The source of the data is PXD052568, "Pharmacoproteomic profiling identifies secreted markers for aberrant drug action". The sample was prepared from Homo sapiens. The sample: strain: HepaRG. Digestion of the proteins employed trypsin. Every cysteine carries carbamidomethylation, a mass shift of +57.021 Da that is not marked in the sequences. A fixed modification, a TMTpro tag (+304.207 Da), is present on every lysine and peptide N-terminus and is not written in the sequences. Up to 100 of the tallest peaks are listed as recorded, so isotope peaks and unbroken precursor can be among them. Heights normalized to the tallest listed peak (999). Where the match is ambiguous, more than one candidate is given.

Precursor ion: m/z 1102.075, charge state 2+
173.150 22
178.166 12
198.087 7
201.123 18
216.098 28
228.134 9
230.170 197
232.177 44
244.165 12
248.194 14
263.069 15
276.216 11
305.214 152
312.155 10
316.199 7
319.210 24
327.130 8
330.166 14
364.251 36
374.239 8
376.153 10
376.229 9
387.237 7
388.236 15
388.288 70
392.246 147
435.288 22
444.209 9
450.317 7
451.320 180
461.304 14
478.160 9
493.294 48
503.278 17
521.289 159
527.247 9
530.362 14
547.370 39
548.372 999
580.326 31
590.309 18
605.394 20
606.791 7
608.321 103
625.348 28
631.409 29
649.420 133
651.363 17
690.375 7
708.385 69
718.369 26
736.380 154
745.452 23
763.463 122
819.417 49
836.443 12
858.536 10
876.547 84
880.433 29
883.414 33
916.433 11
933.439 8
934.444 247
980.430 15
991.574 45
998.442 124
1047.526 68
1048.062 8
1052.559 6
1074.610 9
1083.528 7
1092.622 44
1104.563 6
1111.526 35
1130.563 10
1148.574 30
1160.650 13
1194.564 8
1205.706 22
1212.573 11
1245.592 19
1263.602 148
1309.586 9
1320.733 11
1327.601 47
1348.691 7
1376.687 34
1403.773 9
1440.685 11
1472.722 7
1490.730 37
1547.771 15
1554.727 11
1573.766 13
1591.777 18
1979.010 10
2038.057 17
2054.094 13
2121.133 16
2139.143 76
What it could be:
#1 SESQM[+15.9949]DITDINTPK, 0.99
Formula: C80[13C]14H157N19[15N]4O34S; Calculated mass: 2202.1335 Da; Bonds covered: 13 of 13; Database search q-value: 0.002; Source protein: Neprilysin (MME, P08473); Protein positions: 4-17; Organism: Homo sapiens
Assignments: 451.320 y1+; 548.372 y2+; 649.420 y3+; 763.463 y4+; 876.547 y5+; 991.574 y6+; 1092.622 y7+; 1205.706 y8+; 1320.733 y9+; 392.246 b1+; 521.289 b2+; 608.321 b3+; 736.380 b4+; 883.414 b5+; 998.442 b6+; 1111.526 b7+; 1212.573 b8+; 1327.601 b9+; 1440.685 b10+; 1554.727 b11+; 530.362 y2-H2O+; 631.409 y3-H2O+; 745.452 y4-H2O+; 858.536 y5-H2O+; 1074.610 y7-H2O+; 1403.773 y10-CH4SO+; 503.278 b2-H2O+; 590.309 b3-H2O+; 718.369 b4-H2O+; 819.417 b5-CH4SO+; 934.444 b6-CH4SO+; 980.430 b6-H2O+; 1047.526 b7-CH4SO+; 1148.574 b8-CH4SO+; 1194.564 b8-H2O+; 1263.602 b9-CH4SO+; 1309.586 b9-H2O+; 1376.687 b10-CH4SO+; 1490.730 b11-CH4SO+; 1591.777 b12-CH4SO+; 364.251 a1+; 493.294 a2+; 580.326 a3+; 708.385 a4+; 1083.528 a7+; 198.087 internal SQ-H2O; 216.098 internal SQ; 228.134 internal IN; 263.069 internal M[+15.9949]D; 312.155 internal DIT-H2O; 330.166 internal DIT; 376.153 internal M[+15.9949]DI; 444.209 internal TDIN; 478.160 internal SQM[+15.9949]D; 305.214 whole tag